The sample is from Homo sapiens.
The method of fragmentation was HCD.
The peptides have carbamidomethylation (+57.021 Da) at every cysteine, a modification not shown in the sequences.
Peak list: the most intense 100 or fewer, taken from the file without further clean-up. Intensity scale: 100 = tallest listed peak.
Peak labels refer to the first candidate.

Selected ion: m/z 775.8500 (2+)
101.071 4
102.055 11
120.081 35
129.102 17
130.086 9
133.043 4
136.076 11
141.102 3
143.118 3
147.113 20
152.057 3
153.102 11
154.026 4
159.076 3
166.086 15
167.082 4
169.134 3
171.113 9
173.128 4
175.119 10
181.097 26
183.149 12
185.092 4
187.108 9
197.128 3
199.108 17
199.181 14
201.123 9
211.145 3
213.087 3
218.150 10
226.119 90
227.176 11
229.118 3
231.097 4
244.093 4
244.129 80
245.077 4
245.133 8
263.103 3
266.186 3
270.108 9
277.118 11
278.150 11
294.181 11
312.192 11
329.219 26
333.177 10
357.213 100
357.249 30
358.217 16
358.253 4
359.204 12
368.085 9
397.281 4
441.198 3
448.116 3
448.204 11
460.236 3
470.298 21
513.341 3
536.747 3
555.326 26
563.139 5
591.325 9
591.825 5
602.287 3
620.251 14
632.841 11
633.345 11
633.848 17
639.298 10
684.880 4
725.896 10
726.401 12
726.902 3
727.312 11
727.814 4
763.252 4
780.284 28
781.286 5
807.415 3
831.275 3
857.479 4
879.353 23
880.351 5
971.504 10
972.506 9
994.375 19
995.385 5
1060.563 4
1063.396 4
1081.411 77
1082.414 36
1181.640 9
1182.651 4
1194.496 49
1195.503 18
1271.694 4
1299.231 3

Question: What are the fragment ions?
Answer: y1+ at 147.113, y2+ at 218.150, y3+ at 333.177, y4+ at 448.204, y6+ at 620.251, y7+ at 780.284, y8+ at 879.353, y9+ at 994.375, y10+ at 1081.411, y11+ at 1194.496, b2+ at 244.129, b3+ at 357.213, b4+ at 470.298, y1-H2O+ at 129.102, y1-NH3+ at 130.086, y2-NH3+ at 201.123, y7-NH3+ at 763.252, y10-H2O+ at 1063.396, b2-H2O+ at 226.119, a3+ at 329.219, LI-CO internal at 199.181, LI internal at 227.176, CGDD internal at 448.116, immonium C(cam) at 133.043, b2+ isotope at 245.133, b3+ isotope at 358.217, y7+ isotope at 781.286, y8+ isotope at 880.351, y9+ isotope at 995.385, y10+ isotope at 1082.414, y11+ isotope at 1195.503

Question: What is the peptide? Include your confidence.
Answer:
#1 [Carbamyl]-SLIISDVCGDDDAK, probability 0.99

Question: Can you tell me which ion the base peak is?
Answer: m/z: 357.213 | Ion: b3+ | Description: the first 3 residues (SLI), charge 1+